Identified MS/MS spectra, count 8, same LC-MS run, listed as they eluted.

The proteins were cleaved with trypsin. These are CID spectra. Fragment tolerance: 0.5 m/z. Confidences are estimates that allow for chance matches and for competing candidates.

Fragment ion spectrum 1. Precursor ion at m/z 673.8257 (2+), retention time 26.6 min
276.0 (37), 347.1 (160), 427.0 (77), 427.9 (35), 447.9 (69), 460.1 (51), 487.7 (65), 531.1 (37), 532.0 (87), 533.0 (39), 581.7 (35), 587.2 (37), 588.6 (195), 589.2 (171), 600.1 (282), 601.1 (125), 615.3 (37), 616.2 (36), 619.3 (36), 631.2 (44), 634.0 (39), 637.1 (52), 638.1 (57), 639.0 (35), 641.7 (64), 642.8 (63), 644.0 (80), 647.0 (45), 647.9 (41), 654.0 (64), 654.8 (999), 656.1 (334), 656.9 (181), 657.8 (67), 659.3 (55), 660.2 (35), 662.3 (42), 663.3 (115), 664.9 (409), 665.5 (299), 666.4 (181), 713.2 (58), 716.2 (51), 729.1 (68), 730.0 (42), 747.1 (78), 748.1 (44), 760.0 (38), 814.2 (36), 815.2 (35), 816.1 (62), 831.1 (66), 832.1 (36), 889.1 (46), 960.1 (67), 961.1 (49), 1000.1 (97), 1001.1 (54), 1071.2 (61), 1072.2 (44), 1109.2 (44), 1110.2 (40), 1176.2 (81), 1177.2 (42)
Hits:
1. AVSEEDGQALAEK	almost certain, 99%
Assigned peaks:
276.0 37 y2
347.1 160 y3
427.0 77 ?
427.9 35 ?
447.9 69 ?
460.1 51 y4
487.7 65 ?
531.1 37 y5
532.0 87 ?
533.0 39 ?
581.7 35 ?
587.2 37 ?
588.6 195 y11++
589.2 171 ?
600.1 282 ?
601.1 125 ?
615.3 37 ?
616.2 36 ?
619.3 36 ?
631.2 44 b6
634.0 39 ?
637.1 52 ?
638.1 57 ?
639.0 35 ?
641.7 64 ?
642.8 63 ?
644.0 80 ?
647.0 45 ?
647.9 41 ?
654.0 64 ?
654.8 999 ?
656.1 334 ?
656.9 181 ?
657.8 67 ?
659.3 55 y6
660.2 35 ?
662.3 42 ?
663.3 115 ?
664.9 409 precursor-H2O++
665.5 299 precursor-NH3++
666.4 181 ?
713.2 58 ?
716.2 51 y7
729.1 68 ?
730.0 42 ?
747.1 78 ?
748.1 44 ?
760.0 38 ?
814.2 36 y8-NH3
815.2 35 ?
816.1 62 b8
831.1 66 y8
832.1 36 y8 isotope
889.1 46 ?
960.1 67 y9
961.1 49 y9 isotope
1000.1 97 b10
1001.1 54 b10 isotope
1071.2 61 ?
1072.2 44 ?
1109.2 44 ?
1110.2 40 ?
1176.2 81 y11
1177.2 42 y11 isotope

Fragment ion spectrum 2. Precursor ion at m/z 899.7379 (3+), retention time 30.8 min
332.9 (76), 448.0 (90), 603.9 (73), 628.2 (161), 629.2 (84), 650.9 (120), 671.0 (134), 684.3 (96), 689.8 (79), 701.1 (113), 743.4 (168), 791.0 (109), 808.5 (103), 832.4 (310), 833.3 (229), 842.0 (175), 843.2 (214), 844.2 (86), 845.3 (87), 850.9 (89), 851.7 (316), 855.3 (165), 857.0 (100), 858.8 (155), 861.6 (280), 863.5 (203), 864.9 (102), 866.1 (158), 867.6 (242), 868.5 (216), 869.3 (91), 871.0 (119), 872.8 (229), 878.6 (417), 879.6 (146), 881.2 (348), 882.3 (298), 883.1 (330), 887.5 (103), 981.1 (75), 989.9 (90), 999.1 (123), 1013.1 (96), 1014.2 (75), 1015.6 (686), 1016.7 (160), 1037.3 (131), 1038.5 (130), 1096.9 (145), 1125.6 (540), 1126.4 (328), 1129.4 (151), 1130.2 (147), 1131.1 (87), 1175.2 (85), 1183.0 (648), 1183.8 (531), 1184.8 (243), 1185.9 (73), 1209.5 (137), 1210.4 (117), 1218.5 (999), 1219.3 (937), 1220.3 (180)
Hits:
1. NM[Oxidation]ADGYSQISESGSPDKAPASEQPSK	highly likely, 90%
Assigned peaks:
332.9 76 b3
448.0 90 b4 or y13+++
603.9 73 ?
628.2 161 ?
629.2 84 ?
650.9 120 ?
671.0 134 ?
684.3 96 ?
689.8 79 ?
701.1 113 ?
743.4 168 y15++
791.0 109 ?
808.5 103 ?
832.4 310 ?
833.3 229 ?
842.0 175 ?
843.2 214 ?
844.2 86 ?
845.3 87 ?
850.9 89 ?
851.7 316 y17++
855.3 165 ?
857.0 100 ?
858.8 155 ?
861.6 280 ?
863.5 203 ?
864.9 102 ?
866.1 158 ?
867.6 242 ?
868.5 216 ?
869.3 91 ?
871.0 119 ?
872.8 229 ?
878.6 417 ?
879.6 146 ?
881.2 348 ?
882.3 298 ?
883.1 330 ?
887.5 103 ?
981.1 75 ?
989.9 90 ?
999.1 123 ?
1013.1 96 ?
1014.2 75 ?
1015.6 686 y20++
1016.7 160 ?
1037.3 131 ?
1038.5 130 ?
1096.9 145 y21++
1125.6 540 y22++
1126.4 328 ?
1129.4 151 ?
1130.2 147 ?
1131.1 87 ?
1175.2 85 ?
1183.0 648 y23++
1183.8 531 ?
1184.8 243 ?
1185.9 73 ?
1209.5 137 ?
1210.4 117 ?
1218.5 999 y24++
1219.3 937 ?
1220.3 180 ?

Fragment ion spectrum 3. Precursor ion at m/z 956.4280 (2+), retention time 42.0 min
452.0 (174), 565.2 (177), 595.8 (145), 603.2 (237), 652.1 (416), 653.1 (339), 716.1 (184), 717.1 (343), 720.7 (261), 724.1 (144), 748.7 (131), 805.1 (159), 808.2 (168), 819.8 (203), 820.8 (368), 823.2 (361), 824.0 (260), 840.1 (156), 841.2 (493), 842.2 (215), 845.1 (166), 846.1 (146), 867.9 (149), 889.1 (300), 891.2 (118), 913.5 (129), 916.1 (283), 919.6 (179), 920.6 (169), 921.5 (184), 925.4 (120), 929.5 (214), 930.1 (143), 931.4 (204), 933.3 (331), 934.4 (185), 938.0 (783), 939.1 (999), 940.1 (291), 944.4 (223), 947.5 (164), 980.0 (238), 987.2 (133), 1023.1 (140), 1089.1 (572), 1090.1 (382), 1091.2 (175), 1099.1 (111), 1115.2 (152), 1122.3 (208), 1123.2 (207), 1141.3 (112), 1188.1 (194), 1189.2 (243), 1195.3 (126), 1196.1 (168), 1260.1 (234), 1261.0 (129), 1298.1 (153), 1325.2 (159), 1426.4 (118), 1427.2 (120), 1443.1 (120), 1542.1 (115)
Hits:
1. DGVVSSADDEEGVSLGTM[Oxidation]K	highly likely, 90%
Assigned peaks:
452.0 174 y4
565.2 177 y5
595.8 145 ?
603.2 237 ?
652.1 416 y6
653.1 339 ?
716.1 184 ?
717.1 343 ?
720.7 261 ?
724.1 144 ?
748.7 131 ?
805.1 159 ?
808.2 168 y8
819.8 203 ?
820.8 368 y16++
823.2 361 ?
824.0 260 ?
840.1 156 ?
841.2 493 ?
842.2 215 ?
845.1 166 ?
846.1 146 ?
867.9 149 ?
889.1 300 ?
891.2 118 ?
913.5 129 ?
916.1 283 ?
919.6 179 ?
920.6 169 ?
921.5 184 ?
925.4 120 ?
929.5 214 ?
930.1 143 ?
931.4 204 ?
933.3 331 ?
934.4 185 ?
938.0 783 ?
939.1 999 ?
940.1 291 ?
944.4 223 ?
947.5 164 precursor-H2O++
980.0 238 ?
987.2 133 ?
1023.1 140 ?
1089.1 572 ?
1090.1 382 ?
1091.2 175 ?
1099.1 111 ?
1115.2 152 ?
1122.3 208 ?
1123.2 207 ?
1141.3 112 ?
1188.1 194 ?
1189.2 243 ?
1195.3 126 ?
1196.1 168 ?
1260.1 234 ?
1261.0 129 ?
1298.1 153 ?
1325.2 159 ?
1426.4 118 ?
1427.2 120 ?
1443.1 120 ?
1542.1 115 ?

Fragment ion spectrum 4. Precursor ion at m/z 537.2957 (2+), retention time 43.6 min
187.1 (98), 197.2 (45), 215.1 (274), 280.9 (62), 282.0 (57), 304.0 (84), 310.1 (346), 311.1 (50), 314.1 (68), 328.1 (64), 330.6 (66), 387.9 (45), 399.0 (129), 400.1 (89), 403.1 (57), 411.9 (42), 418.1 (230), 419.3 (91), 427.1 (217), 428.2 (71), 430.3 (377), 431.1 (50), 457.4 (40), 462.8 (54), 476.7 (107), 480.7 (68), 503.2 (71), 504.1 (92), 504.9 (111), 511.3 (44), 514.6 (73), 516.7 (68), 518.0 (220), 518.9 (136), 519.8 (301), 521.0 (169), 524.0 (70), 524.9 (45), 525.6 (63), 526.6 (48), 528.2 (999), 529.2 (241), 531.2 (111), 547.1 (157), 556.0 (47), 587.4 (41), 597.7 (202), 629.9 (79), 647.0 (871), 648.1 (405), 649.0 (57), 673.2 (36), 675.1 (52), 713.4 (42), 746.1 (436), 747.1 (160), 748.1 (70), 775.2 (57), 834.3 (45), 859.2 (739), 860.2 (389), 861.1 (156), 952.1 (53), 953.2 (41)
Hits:
1. LTLVEDVER	almost certain, 99%
Assigned peaks:
187.1 98 a2
197.2 45 ?
215.1 274 b2
280.9 62 ?
282.0 57 ?
304.0 84 y2
310.1 346 b3-H2O
311.1 50 ?
314.1 68 ?
328.1 64 b3
330.6 66 ?
387.9 45 ?
399.0 129 ?
400.1 89 ?
403.1 57 y3
411.9 42 ?
418.1 230 ?
419.3 91 ?
427.1 217 b4
428.2 71 b4 isotope
430.3 377 y7++
431.1 50 ?
457.4 40 ?
462.8 54 ?
476.7 107 ?
480.7 68 y8++
503.2 71 ?
504.1 92 ?
504.9 111 ?
511.3 44 ?
514.6 73 ?
516.7 68 ?
518.0 220 y4
518.9 136 ?
519.8 301 ?
521.0 169 ?
524.0 70 ?
524.9 45 ?
525.6 63 ?
526.6 48 ?
528.2 999 precursor-H2O++
529.2 241 ?
531.2 111 ?
547.1 157 ?
556.0 47 b5
587.4 41 ?
597.7 202 ?
629.9 79 ?
647.0 871 y5
648.1 405 y5 isotope
649.0 57 ?
673.2 36 ?
675.1 52 ?
713.4 42 ?
746.1 436 y6
747.1 160 y6 isotope
748.1 70 ?
775.2 57 ?
834.3 45 ?
859.2 739 y7
860.2 389 y7 isotope
861.1 156 ?
952.1 53 ?
953.2 41 ?

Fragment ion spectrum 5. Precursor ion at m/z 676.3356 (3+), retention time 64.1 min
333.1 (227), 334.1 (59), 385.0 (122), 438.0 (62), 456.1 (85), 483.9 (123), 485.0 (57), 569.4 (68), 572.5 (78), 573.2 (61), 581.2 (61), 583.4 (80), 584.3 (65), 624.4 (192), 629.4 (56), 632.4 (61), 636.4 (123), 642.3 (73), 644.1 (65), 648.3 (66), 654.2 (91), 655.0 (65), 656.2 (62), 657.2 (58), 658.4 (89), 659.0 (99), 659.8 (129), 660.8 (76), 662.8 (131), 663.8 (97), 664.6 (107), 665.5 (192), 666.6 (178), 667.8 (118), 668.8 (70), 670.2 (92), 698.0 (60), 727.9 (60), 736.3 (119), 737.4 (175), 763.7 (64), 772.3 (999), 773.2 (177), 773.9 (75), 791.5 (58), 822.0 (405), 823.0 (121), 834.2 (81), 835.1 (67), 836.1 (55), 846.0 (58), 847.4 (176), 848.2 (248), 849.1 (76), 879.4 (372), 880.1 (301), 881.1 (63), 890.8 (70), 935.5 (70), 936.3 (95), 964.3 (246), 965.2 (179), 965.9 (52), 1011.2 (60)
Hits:
1. VGLDVAEAQHLM[Oxidation]EGLDWK	highly likely, 90%
Assigned peaks:
333.1 227 y2
334.1 59 ?
385.0 122 b4
438.0 62 ?
456.1 85 ?
483.9 123 ?
485.0 57 ?
569.4 68 ?
572.5 78 ?
573.2 61 ?
581.2 61 ?
583.4 80 ?
584.3 65 ?
624.4 192 y16+++
629.4 56 ?
632.4 61 ?
636.4 123 ?
642.3 73 ?
644.1 65 ?
648.3 66 ?
654.2 91 ?
655.0 65 ?
656.2 62 ?
657.2 58 ?
658.4 89 ?
659.0 99 ?
659.8 129 ?
660.8 76 ?
662.8 131 ?
663.8 97 ?
664.6 107 ?
665.5 192 ?
666.6 178 ?
667.8 118 ?
668.8 70 ?
670.2 92 precursor-H2O+++
698.0 60 ?
727.9 60 ?
736.3 119 ?
737.4 175 ?
763.7 64 ?
772.3 999 y13++
773.2 177 ?
773.9 75 ?
791.5 58 ?
822.0 405 y14++
823.0 121 ?
834.2 81 ?
835.1 67 ?
836.1 55 ?
846.0 58 ?
847.4 176 ?
848.2 248 b16++
849.1 76 ?
879.4 372 y15++
880.1 301 ?
881.1 63 ?
890.8 70 ?
935.5 70 ?
936.3 95 y16++
964.3 246 y17++
965.2 179 ?
965.9 52 ?
1011.2 60 ?

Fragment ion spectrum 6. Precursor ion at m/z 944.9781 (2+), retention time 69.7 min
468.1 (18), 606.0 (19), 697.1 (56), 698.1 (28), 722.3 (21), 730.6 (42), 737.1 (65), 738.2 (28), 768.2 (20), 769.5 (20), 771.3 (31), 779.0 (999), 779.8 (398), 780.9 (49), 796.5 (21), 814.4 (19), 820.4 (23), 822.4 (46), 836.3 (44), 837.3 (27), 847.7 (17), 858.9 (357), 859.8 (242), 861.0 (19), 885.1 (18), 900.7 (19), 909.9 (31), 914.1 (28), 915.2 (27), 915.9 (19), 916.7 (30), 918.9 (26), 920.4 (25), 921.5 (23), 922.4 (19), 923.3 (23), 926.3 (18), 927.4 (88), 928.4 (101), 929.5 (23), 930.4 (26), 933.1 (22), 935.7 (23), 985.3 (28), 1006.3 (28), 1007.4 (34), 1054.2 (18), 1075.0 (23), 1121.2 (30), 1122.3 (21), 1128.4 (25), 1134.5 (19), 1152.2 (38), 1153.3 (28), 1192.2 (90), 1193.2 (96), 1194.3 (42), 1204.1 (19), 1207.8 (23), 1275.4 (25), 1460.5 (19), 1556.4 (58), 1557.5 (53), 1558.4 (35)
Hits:
1. TAC[Carbamidomethyl]PPGIADGLVSNFEIK	highly likely, 90%
Assigned peaks:
468.1 18 ?
606.0 19 ?
697.1 56 b7
698.1 28 b7 isotope
722.3 21 ?
730.6 42 ?
737.1 65 y6
738.2 28 y6 isotope
768.2 20 b8
769.5 20 ?
771.3 31 ?
779.0 999 y15++
779.8 398 ?
780.9 49 ?
796.5 21 ?
814.4 19 ?
820.4 23 ?
822.4 46 ?
836.3 44 y7
837.3 27 y7 isotope
847.7 17 ?
858.9 357 y16++
859.8 242 ?
861.0 19 ?
885.1 18 ?
900.7 19 ?
909.9 31 ?
914.1 28 ?
915.2 27 ?
915.9 19 ?
916.7 30 ?
918.9 26 ?
920.4 25 ?
921.5 23 ?
922.4 19 ?
923.3 23 ?
926.3 18 ?
927.4 88 ?
928.4 101 ?
929.5 23 ?
930.4 26 ?
933.1 22 ?
935.7 23 precursor-H2O++
985.3 28 ?
1006.3 28 y9
1007.4 34 ?
1054.2 18 ?
1075.0 23 ?
1121.2 30 y10
1122.3 21 y10 isotope
1128.4 25 ?
1134.5 19 ?
1152.2 38 b12
1153.3 28 b12 isotope
1192.2 90 y11
1193.2 96 ?
1194.3 42 ?
1204.1 19 ?
1207.8 23 ?
1275.4 25 ?
1460.5 19 ?
1556.4 58 y15
1557.5 53 y15 isotope
1558.4 35 ?

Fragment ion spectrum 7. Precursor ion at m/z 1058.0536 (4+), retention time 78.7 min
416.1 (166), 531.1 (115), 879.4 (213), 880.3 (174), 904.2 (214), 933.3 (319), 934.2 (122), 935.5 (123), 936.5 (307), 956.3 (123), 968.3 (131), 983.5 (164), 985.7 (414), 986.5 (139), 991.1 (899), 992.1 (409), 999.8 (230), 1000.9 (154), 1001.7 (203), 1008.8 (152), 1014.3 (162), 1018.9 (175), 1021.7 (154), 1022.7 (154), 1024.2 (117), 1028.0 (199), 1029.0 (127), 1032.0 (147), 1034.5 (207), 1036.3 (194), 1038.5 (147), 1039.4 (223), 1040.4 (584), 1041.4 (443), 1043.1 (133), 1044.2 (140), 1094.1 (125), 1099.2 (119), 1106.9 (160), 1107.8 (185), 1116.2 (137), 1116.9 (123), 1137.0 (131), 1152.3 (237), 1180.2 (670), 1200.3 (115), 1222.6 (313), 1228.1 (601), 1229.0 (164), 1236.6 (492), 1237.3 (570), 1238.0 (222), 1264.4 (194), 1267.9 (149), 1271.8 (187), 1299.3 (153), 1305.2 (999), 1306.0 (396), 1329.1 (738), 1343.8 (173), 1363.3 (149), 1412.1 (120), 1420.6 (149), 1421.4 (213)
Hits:
1. LAVSNATYIKPWC[Carbamidomethyl]PTVQSTIQLPTGISQISDQTVDVAAR	highly likely, 90%
Assigned peaks:
416.1 166 y4
531.1 115 ?
879.4 213 ?
880.3 174 ?
904.2 214 ?
933.3 319 b9
934.2 122 b9 isotope
935.5 123 ?
936.5 307 ?
956.3 123 ?
968.3 131 ?
983.5 164 ?
985.7 414 ?
986.5 139 ?
991.1 899 ?
992.1 409 ?
999.8 230 ?
1000.9 154 ?
1001.7 203 ?
1008.8 152 ?
1014.3 162 ?
1018.9 175 ?
1021.7 154 ?
1022.7 154 ?
1024.2 117 ?
1028.0 199 ?
1029.0 127 ?
1032.0 147 ?
1034.5 207 ?
1036.3 194 ?
1038.5 147 ?
1039.4 223 ?
1040.4 584 ?
1041.4 443 ?
1043.1 133 ?
1044.2 140 ?
1094.1 125 ?
1099.2 119 ?
1106.9 160 ?
1107.8 185 ?
1116.2 137 b20++
1116.9 123 ?
1137.0 131 ?
1152.3 237 ?
1180.2 670 b21++
1200.3 115 ?
1222.6 313 ?
1228.1 601 ?
1229.0 164 ?
1236.6 492 b22++
1237.3 570 ?
1238.0 222 ?
1264.4 194 y24++
1267.9 149 ?
1271.8 187 ?
1299.3 153 ?
1305.2 999 ?
1306.0 396 ?
1329.1 738 ?
1343.8 173 ?
1363.3 149 y26++
1412.1 120 ?
1420.6 149 ?
1421.4 213 ?

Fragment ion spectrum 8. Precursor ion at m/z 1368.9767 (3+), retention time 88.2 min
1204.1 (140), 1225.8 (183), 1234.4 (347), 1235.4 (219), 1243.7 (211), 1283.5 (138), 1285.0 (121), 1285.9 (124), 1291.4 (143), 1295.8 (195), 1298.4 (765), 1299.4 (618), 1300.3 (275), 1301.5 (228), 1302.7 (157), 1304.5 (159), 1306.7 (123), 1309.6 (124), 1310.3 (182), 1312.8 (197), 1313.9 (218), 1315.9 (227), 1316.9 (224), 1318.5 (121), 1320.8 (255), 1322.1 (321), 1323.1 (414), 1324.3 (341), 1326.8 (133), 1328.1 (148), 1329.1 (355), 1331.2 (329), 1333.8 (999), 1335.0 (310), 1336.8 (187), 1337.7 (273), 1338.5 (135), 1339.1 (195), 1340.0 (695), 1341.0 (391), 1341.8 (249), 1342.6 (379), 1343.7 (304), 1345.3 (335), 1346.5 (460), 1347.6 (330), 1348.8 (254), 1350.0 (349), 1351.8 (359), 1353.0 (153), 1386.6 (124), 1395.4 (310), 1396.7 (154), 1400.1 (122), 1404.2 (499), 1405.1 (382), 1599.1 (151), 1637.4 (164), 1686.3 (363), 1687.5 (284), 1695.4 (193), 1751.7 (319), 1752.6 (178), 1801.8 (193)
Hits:
1. AATSGQAFPQC[Carbamidomethyl]VFDHWDM[Oxidation]LSSDPLEPGSQAAAIVTDIR	highly likely, 90%
Assigned peaks:
1204.1 140 ?
1225.8 183 ?
1234.4 347 b22++
1235.4 219 ?
1243.7 211 ?
1283.5 138 ?
1285.0 121 ?
1285.9 124 ?
1291.4 143 ?
1295.8 195 ?
1298.4 765 ?
1299.4 618 ?
1300.3 275 ?
1301.5 228 ?
1302.7 157 ?
1304.5 159 ?
1306.7 123 ?
1309.6 124 ?
1310.3 182 ?
1312.8 197 ?
1313.9 218 ?
1315.9 227 ?
1316.9 224 ?
1318.5 121 ?
1320.8 255 ?
1322.1 321 ?
1323.1 414 ?
1324.3 341 ?
1326.8 133 ?
1328.1 148 ?
1329.1 355 ?
1331.2 329 ?
1333.8 999 ?
1335.0 310 ?
1336.8 187 ?
1337.7 273 ?
1338.5 135 ?
1339.1 195 ?
1340.0 695 b24++
1341.0 391 ?
1341.8 249 ?
1342.6 379 ?
1343.7 304 ?
1345.3 335 ?
1346.5 460 ?
1347.6 330 ?
1348.8 254 ?
1350.0 349 ?
1351.8 359 ?
1353.0 153 ?
1386.6 124 ?
1395.4 310 ?
1396.7 154 ?
1400.1 122 ?
1404.2 499 b25++
1405.1 382 ?
1599.1 151 ?
1637.4 164 ?
1686.3 363 y30++
1687.5 284 ?
1695.4 193 b32++
1751.7 319 b33++
1752.6 178 ?
1801.8 193 ?